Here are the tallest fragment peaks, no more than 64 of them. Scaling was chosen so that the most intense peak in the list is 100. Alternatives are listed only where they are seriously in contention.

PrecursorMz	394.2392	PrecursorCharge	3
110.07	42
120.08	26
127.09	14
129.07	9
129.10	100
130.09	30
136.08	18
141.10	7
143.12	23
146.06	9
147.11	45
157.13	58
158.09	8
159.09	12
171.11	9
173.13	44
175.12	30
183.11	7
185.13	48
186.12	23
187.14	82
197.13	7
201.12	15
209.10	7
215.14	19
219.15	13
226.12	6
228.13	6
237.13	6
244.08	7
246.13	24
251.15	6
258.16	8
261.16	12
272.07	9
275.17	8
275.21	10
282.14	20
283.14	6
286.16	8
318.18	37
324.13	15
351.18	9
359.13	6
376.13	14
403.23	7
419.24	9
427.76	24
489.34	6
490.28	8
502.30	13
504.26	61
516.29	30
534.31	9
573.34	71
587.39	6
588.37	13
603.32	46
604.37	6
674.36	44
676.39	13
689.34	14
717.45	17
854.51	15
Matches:
* INVHLDTLKK [99%]
Matched intensity: 27%; Backbone bonds with an ion: 7 of 9; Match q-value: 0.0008; From protein: Cyclic nucleotide-gated channel alpha-1 (CNGA1, Q00194); Position in protein: 465-474; Protein's organism: Bos taurus; Observed mass: 1179.696 Da; Termini: one end was not made by the enzyme
Labelled peaks: {"110.07": "H immonium", "129.10": "y1-H2O+", "130.09": "y1-NH3+", "147.11": "y1+", "228.13": "b2+", "275.21": "y2+", "419.24": "y7-NH3++", "427.76": "y7++", "489.34": "y4+", "534.31": "y9++", "674.36": "b6-H2O+", "717.45": "y6+", "854.51": "y7+"}

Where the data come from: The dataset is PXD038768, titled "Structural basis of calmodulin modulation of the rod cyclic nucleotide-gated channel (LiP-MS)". The sample is from Bos taurus. Rod outer segments in LiP buffer, calmodulin titration, 5 min proteinase K or water, boiled, deoxycholate, TCEP/iodoacetamide, trypsin/Lys-C, C18 cleanup; Easy-nLC 1200 C18 120 min gradient, Orbitrap Exploris 480, 41-window DIA; pooled DDA for library. The sample: material: rod outer segment membranes. Digest: trypsin. How were the spectra acquired? On Orbitrap Exploris 480, using HCD.